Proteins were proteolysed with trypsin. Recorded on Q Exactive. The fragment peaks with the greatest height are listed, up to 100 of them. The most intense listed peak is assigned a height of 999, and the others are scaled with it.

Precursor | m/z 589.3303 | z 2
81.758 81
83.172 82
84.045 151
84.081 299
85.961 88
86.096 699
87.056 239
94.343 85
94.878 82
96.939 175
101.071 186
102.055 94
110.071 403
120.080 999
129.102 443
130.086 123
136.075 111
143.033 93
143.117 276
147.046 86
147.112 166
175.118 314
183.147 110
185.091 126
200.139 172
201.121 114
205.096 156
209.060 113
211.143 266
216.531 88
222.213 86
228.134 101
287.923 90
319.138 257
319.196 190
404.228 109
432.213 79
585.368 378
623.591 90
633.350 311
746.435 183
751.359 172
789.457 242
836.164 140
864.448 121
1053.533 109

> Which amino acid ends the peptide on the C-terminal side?
Lysine [K].

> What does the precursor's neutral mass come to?
Multiplying (m/z − 1.00728) by 2 gives a neutral mass of 1176.646 Da.

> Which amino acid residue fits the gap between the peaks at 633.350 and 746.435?
For a gap of 113.085, the match is leucine or isoleucine (L/I), with residue mass 113.084.

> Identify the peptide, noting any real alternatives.
FGNLISNITAK (confidence 99%)

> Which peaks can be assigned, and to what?
84.08 imm K-NH3, 86.10 imm L/I, 87.06 imm N, 120.08 imm F, 129.10 y1-H2O, 130.09 y1-NH3, 147.11 y1, 200.14 y2-H2O, 201.12 y2-NH3, 205.10 b2, 319.14 b3, 319.20 y3, 633.35 y6, 746.44 y7

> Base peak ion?
m/z 120.080 corresponds to imm F, i.e. the immonium ion of phenylalanine.

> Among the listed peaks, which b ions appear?
b2 and b3.

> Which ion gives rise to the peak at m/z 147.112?
mz=147.112; ion=y1; description=the last residue (K), charge 1+

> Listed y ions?
y1, y3, y6 and y7.